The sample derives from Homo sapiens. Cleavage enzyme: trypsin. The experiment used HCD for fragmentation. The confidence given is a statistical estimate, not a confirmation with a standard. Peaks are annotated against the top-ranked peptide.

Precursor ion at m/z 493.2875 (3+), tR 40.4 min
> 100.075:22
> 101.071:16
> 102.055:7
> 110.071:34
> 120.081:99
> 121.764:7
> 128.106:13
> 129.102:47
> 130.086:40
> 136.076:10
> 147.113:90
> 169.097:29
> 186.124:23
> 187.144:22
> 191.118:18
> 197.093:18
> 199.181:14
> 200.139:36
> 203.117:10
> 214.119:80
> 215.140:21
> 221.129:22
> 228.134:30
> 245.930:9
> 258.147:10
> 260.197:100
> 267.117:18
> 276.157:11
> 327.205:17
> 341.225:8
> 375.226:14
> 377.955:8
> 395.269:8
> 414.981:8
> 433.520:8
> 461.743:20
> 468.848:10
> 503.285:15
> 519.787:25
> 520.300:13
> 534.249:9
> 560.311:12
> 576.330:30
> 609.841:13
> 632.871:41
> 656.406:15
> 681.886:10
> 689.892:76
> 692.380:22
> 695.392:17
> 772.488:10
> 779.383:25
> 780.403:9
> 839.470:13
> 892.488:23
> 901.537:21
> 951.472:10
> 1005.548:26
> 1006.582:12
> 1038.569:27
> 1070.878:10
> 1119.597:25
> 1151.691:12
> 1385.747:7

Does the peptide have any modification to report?
No, none.

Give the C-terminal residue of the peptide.
Lysine, i.e. K.

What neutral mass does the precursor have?
Neutral mass = 3 × (m/z − 1.00728) = 1476.841 Da.

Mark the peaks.
ion	m/z
y1	147.113
y2	260.197
y3	375.226
y4	503.285
y8	1038.569
y8++	519.787
y9++	576.330
y10++	632.871
y11++	689.892
b2	214.119
b3	327.205
y1-H2O	129.102
y1-NH3	130.086
b2-NH3	197.093
a2	186.124
int(NL-CO)	200.139
int(NL)	228.134
Imm-Q	101.071
Imm-E	102.055
Imm-H	110.071

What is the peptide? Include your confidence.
{"VNLLHERLQDLK": "99%"}

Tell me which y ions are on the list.
y1, y2, y3, y4, y8, y9, y10 and y11.

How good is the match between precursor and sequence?
Theory gives m/z 493.2877; the error is then -0.4 ppm.